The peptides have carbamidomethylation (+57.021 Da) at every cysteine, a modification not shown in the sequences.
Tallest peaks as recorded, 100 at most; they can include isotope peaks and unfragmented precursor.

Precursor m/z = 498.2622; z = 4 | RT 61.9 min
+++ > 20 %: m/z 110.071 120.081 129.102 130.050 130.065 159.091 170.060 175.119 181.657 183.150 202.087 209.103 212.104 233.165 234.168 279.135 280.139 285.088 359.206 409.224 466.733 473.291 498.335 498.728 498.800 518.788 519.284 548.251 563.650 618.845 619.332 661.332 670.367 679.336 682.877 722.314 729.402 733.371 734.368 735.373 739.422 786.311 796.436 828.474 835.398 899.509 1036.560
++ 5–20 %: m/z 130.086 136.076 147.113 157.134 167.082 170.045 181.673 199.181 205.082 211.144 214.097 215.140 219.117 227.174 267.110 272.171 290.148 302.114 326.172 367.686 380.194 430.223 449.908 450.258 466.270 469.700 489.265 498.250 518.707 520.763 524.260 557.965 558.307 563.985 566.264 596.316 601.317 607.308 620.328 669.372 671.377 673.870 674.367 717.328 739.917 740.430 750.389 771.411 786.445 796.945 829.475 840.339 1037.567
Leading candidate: WDPNIQTVHAVTRPGGNK, firm
Modified residues: none | Calculated mass: 1989.0181 Da | Precursor mass error: +0.8 ppm | Explained intensity: 26% | Backbone bonds with an ion: 10 of 17 | Protein: Large ribosomal subunit protein bL28C (rpmB3, P0DV54) | Protein's organism: Mycobacterium tuberculosis | Residues the ladder does not order: W1-D2, T7-V8, T12-N17
Marked peaks: 110.071 = immonium H | 129.102 = y1-18 | 130.086 = y1-17 | 147.113 = y1 | 159.091 = immonium W | 212.104 = int(PGG) | 302.114 = b2 | 409.224 = int(TVHA) | 450.258 = y9^2 | 518.788 = y10^2 | 563.650 = y16^3 | 563.985 = y16^3 isotope | 618.845 = y12^2 | 673.870 = y13-18^2 | 674.367 = y13-17^2 | 682.877 = y13^2 | 729.402 = y7 | 739.422 = y14^2 | 739.917 = y14^2 isotope | 796.436 = y15^2 | 796.945 = y15^2 isotope | 828.474 = y8 | 829.475 = y8 isotope | 899.509 = y9 | 1036.560 = y10 | 1037.567 = y10 isotope

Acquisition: Taxon: Mycobacterium tuberculosis H37Rv. Proteins were proteolysed with trypsin. Mass spectrometer: Orbitrap Eclipse.